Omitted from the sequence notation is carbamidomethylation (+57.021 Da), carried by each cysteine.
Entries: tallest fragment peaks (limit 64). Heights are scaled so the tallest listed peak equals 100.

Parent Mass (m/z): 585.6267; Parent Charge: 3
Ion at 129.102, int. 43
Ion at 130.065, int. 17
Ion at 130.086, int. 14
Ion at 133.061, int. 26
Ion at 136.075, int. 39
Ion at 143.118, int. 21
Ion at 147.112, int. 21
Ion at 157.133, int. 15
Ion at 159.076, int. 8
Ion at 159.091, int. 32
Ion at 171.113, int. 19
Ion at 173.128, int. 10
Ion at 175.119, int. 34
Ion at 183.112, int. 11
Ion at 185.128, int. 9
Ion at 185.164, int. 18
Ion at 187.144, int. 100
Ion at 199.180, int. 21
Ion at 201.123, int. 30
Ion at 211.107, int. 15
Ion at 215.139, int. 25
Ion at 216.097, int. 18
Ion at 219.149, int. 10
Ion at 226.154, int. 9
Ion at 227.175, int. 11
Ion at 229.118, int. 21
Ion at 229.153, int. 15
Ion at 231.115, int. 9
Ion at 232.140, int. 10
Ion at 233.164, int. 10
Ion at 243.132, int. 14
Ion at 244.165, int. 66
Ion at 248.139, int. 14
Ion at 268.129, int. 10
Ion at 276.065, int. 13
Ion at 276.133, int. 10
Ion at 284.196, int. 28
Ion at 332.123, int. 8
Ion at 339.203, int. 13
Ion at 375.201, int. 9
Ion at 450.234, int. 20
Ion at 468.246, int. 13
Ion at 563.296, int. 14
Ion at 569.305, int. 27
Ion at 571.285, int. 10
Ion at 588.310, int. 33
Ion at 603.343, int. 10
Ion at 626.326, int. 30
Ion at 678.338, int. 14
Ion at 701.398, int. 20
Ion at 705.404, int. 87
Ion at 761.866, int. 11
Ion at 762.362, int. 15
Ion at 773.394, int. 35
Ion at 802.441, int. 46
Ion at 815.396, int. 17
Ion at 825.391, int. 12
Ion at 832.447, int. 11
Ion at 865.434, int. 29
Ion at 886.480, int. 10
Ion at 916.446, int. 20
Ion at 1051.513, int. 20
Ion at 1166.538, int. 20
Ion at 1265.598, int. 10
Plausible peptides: {"TIQFVDWCPTGFKVG": "80%"}
Precursor neutral mass: 1753.858 Da
Matched peaks:
159.091 → W immonium
187.144 → a2
215.139 → b2
705.404 → y7
761.866 → y13-H2O(2+)
762.362 → y13-NH3(2+)
865.434 → y8
1051.513 → y9
1166.538 → y10
1265.598 → y11

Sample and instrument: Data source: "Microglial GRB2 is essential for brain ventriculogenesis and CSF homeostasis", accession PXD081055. The sample was taken from Mus musculus. Sample conditions: material: whole brain; genotype: wild type (Grb2 fl/fl control). Protease used: trypsin. MS/MS on Q Exactive Plus, fragmentation by HCD.